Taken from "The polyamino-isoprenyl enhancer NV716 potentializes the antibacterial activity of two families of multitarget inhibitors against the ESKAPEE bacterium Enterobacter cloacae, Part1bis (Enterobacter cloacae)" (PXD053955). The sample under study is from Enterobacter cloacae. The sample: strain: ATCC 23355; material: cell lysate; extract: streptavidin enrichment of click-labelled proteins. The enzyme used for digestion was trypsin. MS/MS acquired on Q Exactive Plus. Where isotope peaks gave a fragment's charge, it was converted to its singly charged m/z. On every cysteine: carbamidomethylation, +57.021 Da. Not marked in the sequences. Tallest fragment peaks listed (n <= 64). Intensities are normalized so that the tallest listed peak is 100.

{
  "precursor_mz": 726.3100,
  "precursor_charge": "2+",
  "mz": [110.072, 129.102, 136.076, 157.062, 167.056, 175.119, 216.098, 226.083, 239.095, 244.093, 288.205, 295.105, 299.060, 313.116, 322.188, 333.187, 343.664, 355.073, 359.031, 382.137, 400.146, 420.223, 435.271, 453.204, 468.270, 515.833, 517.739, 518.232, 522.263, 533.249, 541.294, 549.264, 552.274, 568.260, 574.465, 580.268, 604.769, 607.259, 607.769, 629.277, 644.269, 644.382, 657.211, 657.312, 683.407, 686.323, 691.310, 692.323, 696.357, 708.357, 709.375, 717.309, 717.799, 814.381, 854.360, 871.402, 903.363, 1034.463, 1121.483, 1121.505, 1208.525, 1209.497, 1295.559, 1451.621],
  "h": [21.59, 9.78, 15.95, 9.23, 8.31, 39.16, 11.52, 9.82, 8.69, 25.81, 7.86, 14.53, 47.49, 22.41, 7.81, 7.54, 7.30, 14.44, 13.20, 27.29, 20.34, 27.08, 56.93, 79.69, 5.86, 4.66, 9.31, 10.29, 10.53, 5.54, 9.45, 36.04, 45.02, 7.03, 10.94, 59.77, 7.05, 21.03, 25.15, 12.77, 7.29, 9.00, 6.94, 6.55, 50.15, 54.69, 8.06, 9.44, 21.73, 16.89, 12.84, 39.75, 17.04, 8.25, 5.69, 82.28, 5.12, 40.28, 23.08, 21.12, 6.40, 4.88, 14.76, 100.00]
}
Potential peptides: {"(+27.99)-QSSSYGQHESASR": "90%"}
PTMs: formylation on the N-terminus
Chemical formula: C57H86N20O25
Precursor mass error: -1.3 ppm
Intensity explained: 49%
Backbone bonds with an ion: 11 of 12
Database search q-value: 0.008
Source protein: Hornerin (HRNR, Q86YZ3)
Protein positions: 396-408
Precursor neutral mass: 1450.605 Da
What each peak is: y1 175.119, y3 333.187, y4 420.223, y5 549.264, y6 686.323, y6^2+ 343.664, y7 814.381, y8 871.402, y9 1034.463, y9^2+ 517.739, y10 1121.505, y11 1208.525, y11^2+ 604.769, y12 1295.559, b1 157.062, b2 244.093, b8 903.363, y8-NH3 854.360, b2-H2O 226.083, b3-H2O 313.116, b4-H2O 400.146, a2 216.098, prec-H2O^2+ 717.309, prec-NH3^2+ 717.799, prec 1451.621, immonium H 110.072, immonium Y 136.076